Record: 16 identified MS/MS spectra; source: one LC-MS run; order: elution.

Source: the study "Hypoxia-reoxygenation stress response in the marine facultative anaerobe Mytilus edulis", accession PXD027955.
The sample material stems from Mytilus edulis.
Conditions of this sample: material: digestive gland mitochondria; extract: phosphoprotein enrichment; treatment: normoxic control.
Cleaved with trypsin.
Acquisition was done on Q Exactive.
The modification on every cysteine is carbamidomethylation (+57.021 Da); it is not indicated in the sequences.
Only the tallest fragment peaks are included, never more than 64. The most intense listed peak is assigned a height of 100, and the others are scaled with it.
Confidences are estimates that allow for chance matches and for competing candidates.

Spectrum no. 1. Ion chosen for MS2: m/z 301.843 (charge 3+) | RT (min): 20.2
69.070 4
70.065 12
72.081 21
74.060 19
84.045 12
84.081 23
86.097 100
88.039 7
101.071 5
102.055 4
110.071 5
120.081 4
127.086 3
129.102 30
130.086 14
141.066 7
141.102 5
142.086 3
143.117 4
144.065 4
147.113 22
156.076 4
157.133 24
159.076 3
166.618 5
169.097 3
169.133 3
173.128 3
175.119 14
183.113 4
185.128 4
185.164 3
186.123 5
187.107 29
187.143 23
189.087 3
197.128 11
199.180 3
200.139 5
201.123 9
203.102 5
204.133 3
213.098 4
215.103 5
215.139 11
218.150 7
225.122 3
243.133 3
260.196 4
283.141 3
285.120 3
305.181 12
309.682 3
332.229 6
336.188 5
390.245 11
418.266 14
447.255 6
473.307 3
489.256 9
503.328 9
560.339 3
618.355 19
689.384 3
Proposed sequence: TIELDGKK - 0.99
Source protein: RAB8A (MEDL_5501, A0A8S3Q4M6) | Protein's organism: Mytilus edulis
Peak labels:
y1²⁺ 74.060
imm(E-H2O) 84.045
imm(K-NH3) 84.081
imm(L/I) 86.097
imm(D) 88.039
imm(E) 102.055
y1-H2O 129.102
y1-NH3 130.086
y1 147.113
y3²⁺ 166.618
a2 187.143
b2-H2O 197.128
b2 215.139
y3 332.229
y6-H2O²⁺ 336.188
y4 447.255
y5 560.339
y6 689.384

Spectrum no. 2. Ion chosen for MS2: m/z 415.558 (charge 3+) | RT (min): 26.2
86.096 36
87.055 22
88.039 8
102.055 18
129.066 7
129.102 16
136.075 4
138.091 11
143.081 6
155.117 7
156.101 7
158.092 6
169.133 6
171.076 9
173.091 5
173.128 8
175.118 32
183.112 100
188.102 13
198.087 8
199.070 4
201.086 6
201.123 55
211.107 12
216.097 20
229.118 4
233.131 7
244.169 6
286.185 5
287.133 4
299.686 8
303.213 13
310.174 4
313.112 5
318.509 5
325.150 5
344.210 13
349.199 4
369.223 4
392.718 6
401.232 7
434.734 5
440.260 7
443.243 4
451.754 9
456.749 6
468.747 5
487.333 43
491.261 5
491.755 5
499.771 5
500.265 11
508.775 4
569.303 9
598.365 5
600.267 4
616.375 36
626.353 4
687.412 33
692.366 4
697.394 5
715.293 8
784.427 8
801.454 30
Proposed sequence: EVNTNAEALKR - 0.99
Source protein: V-type proton ATPase subunit a (MEDL_43983, A0A8S3TBN6) | Protein's organism: Mytilus edulis
Peak labels:
imm(L/I) 86.096
imm(N) 87.055
a1 102.055
y1-NH3 158.092
internal AE-CO 173.091
y1 175.118
internal NT-CO 188.102
internal NT-H2O 198.087
internal AE 201.086
a2 201.123
b2-H2O 211.107
internal NT 216.097
b2 229.118
y4²⁺ 244.169
y2-NH3 286.185
internal TNA 287.133
y5-H2O²⁺ 299.686
y2 303.213
b3-H2O 325.150
y6²⁺ 344.210
y7-NH3²⁺ 392.718
y7²⁺ 401.232
y8-NH3²⁺ 443.243
y8²⁺ 451.754
y4 487.333
y9-H2O²⁺ 499.771
y9-NH3²⁺ 500.265
y9²⁺ 508.775
y5-H2O 598.365
y5 616.375
y6 687.412
y7-NH3 784.427
y7 801.454

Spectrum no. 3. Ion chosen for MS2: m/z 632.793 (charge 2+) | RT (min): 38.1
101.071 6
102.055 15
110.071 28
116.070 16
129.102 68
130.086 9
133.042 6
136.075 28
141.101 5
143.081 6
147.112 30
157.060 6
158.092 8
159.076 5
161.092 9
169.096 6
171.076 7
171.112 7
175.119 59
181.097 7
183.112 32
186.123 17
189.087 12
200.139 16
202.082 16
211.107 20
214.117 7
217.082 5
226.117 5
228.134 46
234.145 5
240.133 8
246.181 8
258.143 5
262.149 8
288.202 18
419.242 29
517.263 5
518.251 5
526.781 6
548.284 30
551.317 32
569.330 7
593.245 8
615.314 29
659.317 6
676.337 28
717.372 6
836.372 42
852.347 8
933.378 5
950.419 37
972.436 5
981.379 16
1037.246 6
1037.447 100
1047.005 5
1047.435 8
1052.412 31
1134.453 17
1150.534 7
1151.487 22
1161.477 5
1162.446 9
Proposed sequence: LNSNCQEMIR - 0.99
Source protein: Transmembrane protein 214 (MEDL_34575, A0A8S3SJX2) | Protein's organism: Mytilus edulis
Peak labels:
imm(Q) 101.071
imm(E) 102.055
imm(C(cam)) 133.042
y1-NH3 158.092
y1 175.119
a2 200.139
internal NS 202.082
b2-NH3 211.107
b2 228.134
y2 288.202
y3 419.242
y4 548.284
y5-NH3 659.317
y5 676.337
y6 836.372
y7 950.419
y8 1037.447
y9-NH3 1134.453
y9 1151.487

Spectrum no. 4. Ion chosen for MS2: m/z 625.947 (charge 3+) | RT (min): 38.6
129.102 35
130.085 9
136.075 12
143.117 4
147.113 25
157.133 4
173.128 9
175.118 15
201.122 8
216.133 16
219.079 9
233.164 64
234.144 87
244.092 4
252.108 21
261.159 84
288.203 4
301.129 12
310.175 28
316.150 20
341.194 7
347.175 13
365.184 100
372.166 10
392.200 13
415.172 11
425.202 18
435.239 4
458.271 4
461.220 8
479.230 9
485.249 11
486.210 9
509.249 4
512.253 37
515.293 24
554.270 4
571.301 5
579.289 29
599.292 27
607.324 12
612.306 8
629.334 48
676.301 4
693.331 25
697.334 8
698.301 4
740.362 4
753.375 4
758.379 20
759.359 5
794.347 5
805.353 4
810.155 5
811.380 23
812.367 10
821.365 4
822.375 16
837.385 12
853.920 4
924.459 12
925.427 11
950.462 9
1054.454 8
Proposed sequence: IAYHNPDNEENGSM[+15.9949]IR - 0.99
Source protein: Guanine nucleotide-binding protein subunit alpha (MEDL_28336, A0A8S3S5V7) | Protein's organism: Mytilus edulis
Peak labels:
imm(Y) 136.075
a2 157.133
y1 175.118
y2 288.203
y6²⁺ 347.175
y3 435.239
y4-CH4SO 458.271
b4 485.249
y5-CH4SO 515.293
a5 571.301
y5 579.289
b5 599.292
y6-CH4SO 629.334
y6-NH3 676.301
y6 693.331
y7-CH4SO 758.379
b7-NH3 794.347
y7-NH3 805.353
b7 811.380
y7 822.375
b8 925.427
b9 1054.454

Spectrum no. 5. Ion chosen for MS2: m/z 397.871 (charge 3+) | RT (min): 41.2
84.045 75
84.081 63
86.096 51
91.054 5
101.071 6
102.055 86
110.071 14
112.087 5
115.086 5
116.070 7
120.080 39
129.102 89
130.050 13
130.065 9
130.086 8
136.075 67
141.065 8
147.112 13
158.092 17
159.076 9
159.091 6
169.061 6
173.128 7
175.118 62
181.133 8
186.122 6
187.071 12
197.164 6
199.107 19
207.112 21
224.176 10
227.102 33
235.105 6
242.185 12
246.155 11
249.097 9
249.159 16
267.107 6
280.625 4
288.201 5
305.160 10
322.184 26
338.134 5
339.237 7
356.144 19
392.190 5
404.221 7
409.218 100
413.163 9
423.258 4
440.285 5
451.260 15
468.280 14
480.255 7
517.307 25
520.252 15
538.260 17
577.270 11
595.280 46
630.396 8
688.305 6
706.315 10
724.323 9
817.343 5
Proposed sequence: KLPEEGESFR - 0.99
Source protein: Synembryn-A (MEDL_45768, A0A8S3TNJ0) | Protein's organism: Mytilus edulis
Peak labels:
imm(E-H2O) 84.045
imm(K-NH3) 84.081
imm(L/I) 86.096
imm(E) 102.055
imm(R-NH3) 112.087
imm(F) 120.080
y1-NH3 158.092
y1 175.118
b2-H2O 224.176
b2 242.185
y2-NH3 305.160
y2 322.184
internal PEE-H2O 338.134
b3 339.237
internal PEE 356.144
y3 409.218
internal PEEG 413.163
a4 440.285
b4 468.280
y4-H2O 520.252
y4 538.260
y5-H2O 577.270
y5 595.280
y6-H2O 706.315
y6 724.323

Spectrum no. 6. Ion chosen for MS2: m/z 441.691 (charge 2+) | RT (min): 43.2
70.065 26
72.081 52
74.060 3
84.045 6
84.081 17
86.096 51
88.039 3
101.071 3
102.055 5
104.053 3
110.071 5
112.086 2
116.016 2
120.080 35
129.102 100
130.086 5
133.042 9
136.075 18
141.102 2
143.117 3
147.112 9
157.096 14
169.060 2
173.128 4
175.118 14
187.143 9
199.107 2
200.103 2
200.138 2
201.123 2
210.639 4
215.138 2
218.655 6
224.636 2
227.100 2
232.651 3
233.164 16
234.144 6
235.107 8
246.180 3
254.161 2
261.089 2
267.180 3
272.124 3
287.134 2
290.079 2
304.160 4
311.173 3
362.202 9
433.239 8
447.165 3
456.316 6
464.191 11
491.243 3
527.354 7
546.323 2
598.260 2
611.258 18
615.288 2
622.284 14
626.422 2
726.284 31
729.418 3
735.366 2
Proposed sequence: GVDFCER - 0.98
Source protein: FNBP1 (MEDL_18823, A0A8S3R946) | Protein's organism: Mytilus edulis
Peak labels:
imm(V) 72.081
imm(E-H2O) 84.045
imm(D) 88.039
imm(E) 102.055
imm(R-NH3) 112.086
imm(F) 120.080
a2 129.102
imm(C(cam)) 133.042
b2 157.096
y1 175.118
b3 272.124
y2-NH3 287.134
internal CE 290.079
y2 304.160
y3-NH3 447.165
y3 464.191
y4 611.258
y5 726.284

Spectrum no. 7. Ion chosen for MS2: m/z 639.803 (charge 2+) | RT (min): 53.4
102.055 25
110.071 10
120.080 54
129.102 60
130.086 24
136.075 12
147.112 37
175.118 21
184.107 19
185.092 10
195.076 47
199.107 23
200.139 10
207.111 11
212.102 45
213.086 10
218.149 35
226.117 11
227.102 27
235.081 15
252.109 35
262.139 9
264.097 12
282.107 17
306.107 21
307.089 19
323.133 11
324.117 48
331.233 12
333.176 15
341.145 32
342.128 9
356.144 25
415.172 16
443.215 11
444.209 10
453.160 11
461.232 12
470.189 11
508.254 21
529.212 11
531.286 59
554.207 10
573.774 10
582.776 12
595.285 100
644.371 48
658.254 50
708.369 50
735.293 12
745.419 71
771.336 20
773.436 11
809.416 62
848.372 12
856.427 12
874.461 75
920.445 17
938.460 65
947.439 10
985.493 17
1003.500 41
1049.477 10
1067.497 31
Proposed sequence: NPEETISSM[+15.9949]VR - 0.99
Peak labels:
imm(E) 102.055
y1 175.118
a2 184.107
b2-NH3 195.076
b2 212.102
b3-H2O 323.133
b3-NH3 324.117
b3 341.145
internal PEE 356.144
b4-NH3 453.160
b4 470.189
y4 508.254
y5-CH4SO 531.286
b5-NH3 554.207
y10-H2O²⁺ 573.774
y10²⁺ 582.776
y5 595.285
y6-CH4SO 644.371
y6 708.369
y7-CH4SO 745.419
y7 809.416
y8-CH4SO 874.461
y8-H2O 920.445
y8 938.460
y9-CH4SO 1003.500
y9 1067.497

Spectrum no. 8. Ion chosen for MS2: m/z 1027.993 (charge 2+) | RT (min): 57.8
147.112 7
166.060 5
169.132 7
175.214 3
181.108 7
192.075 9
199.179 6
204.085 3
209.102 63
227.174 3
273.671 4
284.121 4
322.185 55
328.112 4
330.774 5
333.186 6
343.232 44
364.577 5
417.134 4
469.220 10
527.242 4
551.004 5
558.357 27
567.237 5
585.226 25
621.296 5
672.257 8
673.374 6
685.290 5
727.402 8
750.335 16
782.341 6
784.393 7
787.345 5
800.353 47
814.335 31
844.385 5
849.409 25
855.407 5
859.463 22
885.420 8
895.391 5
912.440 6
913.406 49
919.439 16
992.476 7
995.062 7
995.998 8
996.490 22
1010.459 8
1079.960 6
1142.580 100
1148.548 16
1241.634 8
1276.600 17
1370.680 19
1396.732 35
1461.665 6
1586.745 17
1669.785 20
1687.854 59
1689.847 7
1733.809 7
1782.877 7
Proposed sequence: AHLM[+15.9949]SEEVPADWDSKPVK - 0.99
Source protein: Protein disulfide-isomerase (MEDL_49254, A0A8S3TYR7) | Protein's organism: Mytilus edulis
Peak labels:
y1 147.112
a2 181.108
b2 209.102
internal PAD 284.121
b3 322.185
y3 343.232
b4 469.220
y5 558.357
internal PADWD 585.226
b6-CH4SO 621.296
internal PADWDS 672.257
y6 673.374
b6 685.290
b7-CH4SO 750.335
b7 814.335
b8-CH4SO 849.409
y7 859.463
b8-H2O 895.391
b8 913.406
y17²⁺ 992.476
p-CH4SO²⁺ 995.998
b9 1010.459
y10 1142.580
y11 1241.634
y12 1370.680
y14 1586.745
y15 1733.809
y16-CH4SO 1782.877

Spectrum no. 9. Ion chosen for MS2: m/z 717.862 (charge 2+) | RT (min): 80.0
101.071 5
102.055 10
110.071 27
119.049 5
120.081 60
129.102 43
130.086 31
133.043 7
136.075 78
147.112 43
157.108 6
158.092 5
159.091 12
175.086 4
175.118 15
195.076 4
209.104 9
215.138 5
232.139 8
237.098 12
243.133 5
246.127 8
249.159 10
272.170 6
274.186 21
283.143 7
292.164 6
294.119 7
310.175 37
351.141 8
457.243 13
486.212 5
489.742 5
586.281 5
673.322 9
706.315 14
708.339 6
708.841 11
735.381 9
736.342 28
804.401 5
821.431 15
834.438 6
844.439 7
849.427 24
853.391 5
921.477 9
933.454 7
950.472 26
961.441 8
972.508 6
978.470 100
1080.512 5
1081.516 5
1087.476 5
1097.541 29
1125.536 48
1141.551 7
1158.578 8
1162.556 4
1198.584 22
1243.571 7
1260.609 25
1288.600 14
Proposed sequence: RPMTSYLEFYK - 0.99
Source protein: TFAM (MEDL_12468, A0A8S3QLQ9) | Protein's organism: Mytilus edulis
Peak labels:
imm(E) 102.055
imm(F) 120.081
y1-H2O 129.102
y1-NH3 130.086
imm(Y) 136.075
y1 147.112
internal LE-CO 215.138
internal LE 243.133
y2-H2O 292.164
y2 310.175
y3 457.243
b8²⁺ 489.742
y4 586.281
b6 736.342
a7 821.431
b7 849.427
a8 950.472
b8-NH3 961.441
b8 978.470
a9 1097.541
b9 1125.536
a10 1260.609
b10 1288.600

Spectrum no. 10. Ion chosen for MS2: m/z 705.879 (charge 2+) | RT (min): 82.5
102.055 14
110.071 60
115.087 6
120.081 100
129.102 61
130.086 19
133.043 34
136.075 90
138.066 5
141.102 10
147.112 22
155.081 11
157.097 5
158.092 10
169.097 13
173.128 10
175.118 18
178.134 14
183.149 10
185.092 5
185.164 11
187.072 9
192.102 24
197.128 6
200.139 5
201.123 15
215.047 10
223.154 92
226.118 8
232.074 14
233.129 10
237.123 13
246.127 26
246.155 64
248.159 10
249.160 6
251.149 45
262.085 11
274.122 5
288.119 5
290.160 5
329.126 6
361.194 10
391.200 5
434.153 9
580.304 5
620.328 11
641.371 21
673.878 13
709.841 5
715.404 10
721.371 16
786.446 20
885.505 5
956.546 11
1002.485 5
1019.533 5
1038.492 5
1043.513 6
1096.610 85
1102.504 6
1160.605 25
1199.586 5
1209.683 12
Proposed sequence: HIGM[+15.9949]AVAGLLADAR - 0.99
Source protein: Proteasome subunit alpha type (MEDL_35177, A0A8S3STA3) | Protein's organism: Mytilus edulis
Peak labels:
imm(H) 110.071
y1-NH3 158.092
y1 175.118
a2 223.154
y2 246.155
b2 251.149
b3-H2O 290.160
p-CH4SO²⁺ 673.878
y7 715.404
y8 786.446
y9 885.505
y10 956.546
y12-CH4SO 1096.610
y12 1160.605
y13-CH4SO 1209.683

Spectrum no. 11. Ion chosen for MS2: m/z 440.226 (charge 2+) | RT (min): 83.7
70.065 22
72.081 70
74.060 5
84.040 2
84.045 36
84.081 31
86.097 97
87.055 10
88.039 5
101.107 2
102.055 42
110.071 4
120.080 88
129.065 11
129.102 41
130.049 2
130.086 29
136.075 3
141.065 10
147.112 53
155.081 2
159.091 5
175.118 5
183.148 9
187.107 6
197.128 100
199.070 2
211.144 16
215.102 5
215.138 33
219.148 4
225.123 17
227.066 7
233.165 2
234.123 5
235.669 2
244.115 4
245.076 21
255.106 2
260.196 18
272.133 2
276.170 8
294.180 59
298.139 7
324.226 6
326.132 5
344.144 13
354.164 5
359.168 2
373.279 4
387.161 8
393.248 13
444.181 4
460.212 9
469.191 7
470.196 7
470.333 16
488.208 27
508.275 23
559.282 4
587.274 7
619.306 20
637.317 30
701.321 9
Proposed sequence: ELEDVFK - 0.99
Peak labels:
imm(V) 72.081
imm(E-H2O) 84.045
imm(K-NH3) 84.081
imm(L/I) 86.097
imm(D) 88.039
imm(K) 101.107
a1 102.055
imm(F) 120.080
y1-H2O 129.102
y1-NH3 130.086
y1 147.112
internal DV-CO 187.107
internal DV 215.102
a2 215.138
b2-H2O 225.123
internal ED-H2O 227.066
internal ED 245.076
y2-H2O 276.170
y2 294.180
internal EDV-H2O 326.132
internal EDV 344.144
b3-H2O 354.164
y3 393.248
b4-H2O 469.191
y4 508.275
y5-H2O 619.306
y5 637.317
Likely interfering peptide: DRDTVNFPILK (3+), giving y2 260.196, b2 272.133, y3 373.279, b3 387.161, y4 470.333, b4 488.208, b5 587.274, b6 701.321

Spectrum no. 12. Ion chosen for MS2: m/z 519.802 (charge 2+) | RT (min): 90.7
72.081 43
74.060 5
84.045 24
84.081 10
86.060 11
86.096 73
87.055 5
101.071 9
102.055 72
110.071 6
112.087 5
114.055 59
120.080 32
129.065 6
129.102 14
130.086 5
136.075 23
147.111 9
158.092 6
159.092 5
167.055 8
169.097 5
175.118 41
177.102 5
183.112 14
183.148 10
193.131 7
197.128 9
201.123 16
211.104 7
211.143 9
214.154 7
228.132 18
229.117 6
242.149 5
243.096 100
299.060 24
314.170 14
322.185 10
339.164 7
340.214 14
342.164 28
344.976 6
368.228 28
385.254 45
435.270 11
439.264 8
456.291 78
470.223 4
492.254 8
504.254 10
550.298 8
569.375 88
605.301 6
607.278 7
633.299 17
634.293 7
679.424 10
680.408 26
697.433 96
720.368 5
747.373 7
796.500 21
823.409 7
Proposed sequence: [+42.0106]-AEVQIAPLR - 0.99
Source protein: PRA1 family protein (MEDL_30735, A0A8S3S7D5) | Protein's organism: Mytilus edulis
Peak labels:
imm(V) 72.081
imm(E-H2O) 84.045
a1 86.060
imm(L/I) 86.096
imm(Q) 101.071
imm(E) 102.055
imm(R-NH3) 112.087
b1 114.055
y1-NH3 158.092
internal AP 169.097
y1 175.118
internal PL-CO 183.148
internal EV-CO 201.123
internal PL 211.143
internal QI-CO 214.154
internal VQ 228.132
internal EV 229.117
internal QI 242.149
b2 243.096
a3 314.170
b3 342.164
y3-NH3 368.228
y3 385.254
y4-NH3 439.264
y4 456.291
b4 470.223
y5 569.375
y6-NH3 680.408
y6 697.433
y7 796.500
Likely interfering peptide: ARFEELNM[+15.9949]DLFR (3+), giving y2 322.185, y3 435.270, b4 504.254, y4 550.298, b5 633.299

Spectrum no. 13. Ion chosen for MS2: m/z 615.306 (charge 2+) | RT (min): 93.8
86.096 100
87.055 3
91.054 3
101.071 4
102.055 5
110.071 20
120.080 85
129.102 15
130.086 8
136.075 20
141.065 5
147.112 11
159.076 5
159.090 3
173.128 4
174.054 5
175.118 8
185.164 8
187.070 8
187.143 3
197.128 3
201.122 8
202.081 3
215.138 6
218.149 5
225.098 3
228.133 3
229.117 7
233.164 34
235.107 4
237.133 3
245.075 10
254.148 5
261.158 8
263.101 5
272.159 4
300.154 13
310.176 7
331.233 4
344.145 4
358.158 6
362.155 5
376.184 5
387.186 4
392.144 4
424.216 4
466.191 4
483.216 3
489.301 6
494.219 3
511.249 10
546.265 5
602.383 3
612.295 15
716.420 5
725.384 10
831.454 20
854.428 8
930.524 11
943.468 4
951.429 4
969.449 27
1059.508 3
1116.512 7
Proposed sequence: LFDELTSNYK - 0.99
Source protein: Serine/threonine protein phosphatase 2A regulatory subunit (MEDL_34113, A0A8S3SV87) | Protein's organism: Mytilus edulis
Peak labels:
imm(L/I) 86.096
imm(N) 87.055
imm(E) 102.055
imm(F) 120.080
y1-H2O 129.102
y1-NH3 130.086
imm(Y) 136.075
y1 147.112
internal LT-CO 187.143
internal LT-H2O 197.128
internal SN 202.081
internal LT 215.138
a2 233.164
internal FD-CO 235.107
internal DE 245.075
b2 261.158
internal FD 263.101
y2 310.176
internal DEL 358.158
b3 376.184
internal FDE 392.144
y3 424.216
internal TSNY 466.191
y4-NH3 494.219
y4 511.249
y5 612.295
y6 725.384
y7 854.428
y8-H2O 951.429
y8 969.449
y9 1116.512

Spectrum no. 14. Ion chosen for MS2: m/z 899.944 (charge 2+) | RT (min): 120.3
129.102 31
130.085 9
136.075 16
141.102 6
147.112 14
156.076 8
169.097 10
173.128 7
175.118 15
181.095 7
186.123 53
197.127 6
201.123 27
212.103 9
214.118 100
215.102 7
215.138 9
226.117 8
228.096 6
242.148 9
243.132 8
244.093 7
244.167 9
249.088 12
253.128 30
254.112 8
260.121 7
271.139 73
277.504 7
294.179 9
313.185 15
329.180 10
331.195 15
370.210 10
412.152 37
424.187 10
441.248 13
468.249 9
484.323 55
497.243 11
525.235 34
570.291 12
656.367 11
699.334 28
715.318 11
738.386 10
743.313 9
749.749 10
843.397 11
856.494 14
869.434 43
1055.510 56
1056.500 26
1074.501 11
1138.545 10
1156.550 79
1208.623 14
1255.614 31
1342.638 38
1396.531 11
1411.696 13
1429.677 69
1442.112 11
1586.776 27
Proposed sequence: NVGVSSVTGEGIEEFFK - 0.99
Source protein: GPN-loop GTPase (MEDL_31207, A0A8S3SHG1) | Protein's organism: Mytilus edulis
Peak labels:
y1-H2O 129.102
y1-NH3 130.085
y1 147.112
internal VT-CO 173.128
a2 186.123
internal VT 201.123
b2 214.118
internal IE-CO 215.138
internal IE 243.132
internal GEG 244.093
b3-H2O 253.128
b3-NH3 254.112
b3 271.139
y2 294.179
b4 370.210
internal EFF 424.187
y3 441.248
y4 570.291
y5 699.334
y7 869.434
y9 1055.510
y10-H2O 1138.545
y10 1156.550
y11 1255.614
y12 1342.638
y13 1429.677

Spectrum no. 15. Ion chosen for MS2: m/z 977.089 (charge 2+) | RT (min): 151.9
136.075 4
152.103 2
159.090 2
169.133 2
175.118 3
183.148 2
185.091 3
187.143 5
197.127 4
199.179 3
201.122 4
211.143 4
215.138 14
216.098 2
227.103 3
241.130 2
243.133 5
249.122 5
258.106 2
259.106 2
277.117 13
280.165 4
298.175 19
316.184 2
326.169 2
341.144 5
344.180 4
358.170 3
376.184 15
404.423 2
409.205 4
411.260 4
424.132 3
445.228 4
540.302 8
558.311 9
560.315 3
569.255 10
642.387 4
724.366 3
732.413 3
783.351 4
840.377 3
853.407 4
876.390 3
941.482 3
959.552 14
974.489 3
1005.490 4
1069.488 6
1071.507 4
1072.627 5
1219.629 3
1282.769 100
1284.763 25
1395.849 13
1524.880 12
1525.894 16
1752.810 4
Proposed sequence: ITTLELPLIQEITTVLR - 0.99
Source protein: DOCK1 (MEDL_5182, A0A8S3Q4U3) | Protein's organism: Mytilus edulis
Peak labels:
y1 175.118
internal LP-CO 183.148
a2 187.143
b2-H2O 197.127
internal TV 201.122
internal LP 211.143
b2 215.138
internal LE 243.133
internal QE 258.106
b3-H2O 298.175
b3 316.184
internal TLE-H2O 326.169
internal TLE 344.180
b4-H2O 411.260
internal TTLE 445.228
b5-H2O 540.302
b5 558.311
y8 959.552
y9 1072.627
y11 1282.769
y12 1395.849
y13 1524.880
y13 isotope 1525.894

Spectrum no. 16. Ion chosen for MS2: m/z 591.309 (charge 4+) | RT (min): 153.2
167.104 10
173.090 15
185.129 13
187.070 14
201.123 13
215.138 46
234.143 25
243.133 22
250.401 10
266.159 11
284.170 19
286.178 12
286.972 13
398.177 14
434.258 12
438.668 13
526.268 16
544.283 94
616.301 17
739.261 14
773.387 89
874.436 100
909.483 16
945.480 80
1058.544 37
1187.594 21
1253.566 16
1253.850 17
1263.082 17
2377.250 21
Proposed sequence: ADIWSFGITAIELATGTAPYHK - 0.90
Source protein: non-specific serine/threonine protein kinase (MEDL_63647, A0A8S3V6C4) | Protein's organism: Mytilus edulis
Peak labels:
internal TA 173.090
internal AI 185.129
b2 187.070
internal IT 215.138
internal IE 243.133
y2-H2O 266.159
y2 284.170
internal PYH 398.177
y4 544.283
y7 773.387
y8 874.436
y9 945.480
y10 1058.544
y11 1187.594